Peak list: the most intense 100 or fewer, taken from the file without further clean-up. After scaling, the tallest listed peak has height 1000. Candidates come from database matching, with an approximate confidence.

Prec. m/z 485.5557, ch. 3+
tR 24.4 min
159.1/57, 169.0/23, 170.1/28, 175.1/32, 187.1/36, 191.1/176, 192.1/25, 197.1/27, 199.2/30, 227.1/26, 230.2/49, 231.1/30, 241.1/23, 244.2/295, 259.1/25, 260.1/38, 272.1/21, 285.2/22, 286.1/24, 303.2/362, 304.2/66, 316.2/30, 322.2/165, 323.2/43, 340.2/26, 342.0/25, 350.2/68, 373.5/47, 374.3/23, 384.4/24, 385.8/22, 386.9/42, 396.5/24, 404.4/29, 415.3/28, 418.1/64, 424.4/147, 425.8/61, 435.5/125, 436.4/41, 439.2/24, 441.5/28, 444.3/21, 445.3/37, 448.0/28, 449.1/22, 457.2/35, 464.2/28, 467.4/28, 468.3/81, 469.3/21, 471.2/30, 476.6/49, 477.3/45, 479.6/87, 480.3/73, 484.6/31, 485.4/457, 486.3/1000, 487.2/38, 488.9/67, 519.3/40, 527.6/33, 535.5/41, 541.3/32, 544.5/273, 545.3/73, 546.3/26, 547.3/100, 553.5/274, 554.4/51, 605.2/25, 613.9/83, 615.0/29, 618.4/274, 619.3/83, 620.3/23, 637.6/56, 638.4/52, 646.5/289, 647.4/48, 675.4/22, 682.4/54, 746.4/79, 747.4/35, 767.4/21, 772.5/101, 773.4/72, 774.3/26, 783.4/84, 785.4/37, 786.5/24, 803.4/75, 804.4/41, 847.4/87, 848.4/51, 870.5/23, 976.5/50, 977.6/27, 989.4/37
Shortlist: {"YWEETKAEDQR": "99%"}
Modified residues: none
Theoretical neutral mass: 1453.6474 Da
Error: -1.4 ppm
Share of listed intensity explained: 34%
Bond coverage: 10 of 10
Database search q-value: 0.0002
Order not shown by the fragments: none
Ions assigned: imm(W) 159.1 | y1 175.1 | y2-H2O 285.2 | y2 303.2 | a2 322.2 | b2 350.2 | y7^2+ 424.4 | y8^2+ 488.9 | b8^2+ 519.3 | y9-H2O^2+ 544.5 | y4 547.3 | y9^2+ 553.5 | y5 618.4 | y5 13C 619.3 | y10^2+ 646.5 | y6 746.4 | y6 13C 747.4 | y7 847.4 | y7 13C 848.4 | y8 976.5 | y8 13C 977.6

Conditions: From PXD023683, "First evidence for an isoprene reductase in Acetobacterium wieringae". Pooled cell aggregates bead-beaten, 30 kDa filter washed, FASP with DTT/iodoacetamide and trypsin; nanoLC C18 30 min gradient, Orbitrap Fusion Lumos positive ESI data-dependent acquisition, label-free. Conditions of this sample: organism: enrichment culture (Acetobacterium wieringae and Comamonas sp.); material: cells; medium: H2/bicarbonate minimal medium; treatment: no isoprene; time: 10 days. Proteins were proteolysed with trypsin. These are HCD spectra acquired on Orbitrap Fusion Lumos. Low-resolution MS/MS; allow 0.5 m/z on fragment masses.